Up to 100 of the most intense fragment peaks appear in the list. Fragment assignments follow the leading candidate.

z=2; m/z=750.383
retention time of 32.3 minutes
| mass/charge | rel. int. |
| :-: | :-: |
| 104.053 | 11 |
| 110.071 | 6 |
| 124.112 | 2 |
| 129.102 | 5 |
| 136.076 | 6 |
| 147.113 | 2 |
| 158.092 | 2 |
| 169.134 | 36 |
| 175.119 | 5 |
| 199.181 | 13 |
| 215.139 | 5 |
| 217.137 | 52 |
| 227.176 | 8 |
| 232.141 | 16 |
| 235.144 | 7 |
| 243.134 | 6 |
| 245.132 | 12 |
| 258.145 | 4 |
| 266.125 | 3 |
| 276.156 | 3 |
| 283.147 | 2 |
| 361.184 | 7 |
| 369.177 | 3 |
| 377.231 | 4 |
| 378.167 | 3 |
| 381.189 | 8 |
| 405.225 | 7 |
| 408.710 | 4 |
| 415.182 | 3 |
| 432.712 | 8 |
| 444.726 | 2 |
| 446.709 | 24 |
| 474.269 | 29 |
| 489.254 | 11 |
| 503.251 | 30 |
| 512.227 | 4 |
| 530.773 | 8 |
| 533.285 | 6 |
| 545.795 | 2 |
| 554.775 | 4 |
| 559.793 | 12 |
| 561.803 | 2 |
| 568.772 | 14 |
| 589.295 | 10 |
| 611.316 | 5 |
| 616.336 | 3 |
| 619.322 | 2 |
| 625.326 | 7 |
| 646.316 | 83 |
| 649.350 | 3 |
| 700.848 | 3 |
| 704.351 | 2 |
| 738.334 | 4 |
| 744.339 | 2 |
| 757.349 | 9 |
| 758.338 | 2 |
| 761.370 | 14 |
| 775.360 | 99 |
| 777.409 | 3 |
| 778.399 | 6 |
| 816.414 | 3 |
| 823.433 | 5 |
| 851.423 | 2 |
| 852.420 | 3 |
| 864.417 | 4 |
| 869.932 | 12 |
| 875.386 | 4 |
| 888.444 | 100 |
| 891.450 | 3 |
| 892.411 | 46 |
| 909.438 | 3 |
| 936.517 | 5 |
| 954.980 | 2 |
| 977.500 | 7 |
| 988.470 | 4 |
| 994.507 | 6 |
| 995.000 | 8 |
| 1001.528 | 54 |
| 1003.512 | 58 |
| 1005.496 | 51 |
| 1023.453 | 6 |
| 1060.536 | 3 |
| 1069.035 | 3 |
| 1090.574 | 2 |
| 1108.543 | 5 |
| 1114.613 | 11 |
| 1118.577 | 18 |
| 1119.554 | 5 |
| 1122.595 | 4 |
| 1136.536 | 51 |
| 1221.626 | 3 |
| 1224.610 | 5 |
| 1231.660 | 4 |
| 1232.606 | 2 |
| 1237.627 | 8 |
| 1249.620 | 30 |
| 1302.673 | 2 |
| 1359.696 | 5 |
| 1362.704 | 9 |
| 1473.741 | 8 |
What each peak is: y1-H2O at 129.102 | Imm-Y at 136.076 | y1 at 147.113 | a2 at 235.144 | b2-H2O at 245.132 | y2-H2O at 258.145 | y2 at 276.156 | b3 at 378.167 | y8²⁺ at 561.803 | y9²⁺ at 619.322 | y10²⁺ at 700.848 | y6 at 823.433 | y7 at 936.517 | y8 at 1122.595 | b9 at 1224.610 | y9 at 1237.627
Top candidate: VYDWLYRIDEK, 0.90
Theoretical neutral mass: 1498.7456 Da
Explained intensity: 6%
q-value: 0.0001
From protein: Hydroxyethylthiazole kinase (thiM, Q6LY53)
Neutral mass: 1498.751 Da
Stretches of unproven order: Y6-D9
Likely also present: IMPGIHQNGGMIIIEGDIEGR (3+), giving y1 at 175.119 | y2 at 232.141 | y3 at 361.184 | y4 at 474.269 | y5 at 589.295 | y6 at 646.316 | b6 at 649.350 | y7 at 775.360 | b7 at 777.409 | y8 at 888.444 | b8 at 891.450 | y9 at 1001.528 | b10 at 1005.496 | y10 at 1114.613 | b11 at 1136.536 | b12 at 1249.620 | y12 at 1302.673 | y13 at 1359.696 | b13 at 1362.704 | y14 at 1473.741

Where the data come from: The study's record names Nitratidesulfovibrio vulgaris str. Hildenborough and Methanococcus maripaludis S2. Experimental condition: treatment: monoculture; material: whole cells; medium: CCMA medium, anaerobic, 37 °C; time: stationary phase. Peptides were produced with trypsin as the protease. Instrument and fragmentation method: Orbitrap Exploris 480, HCD.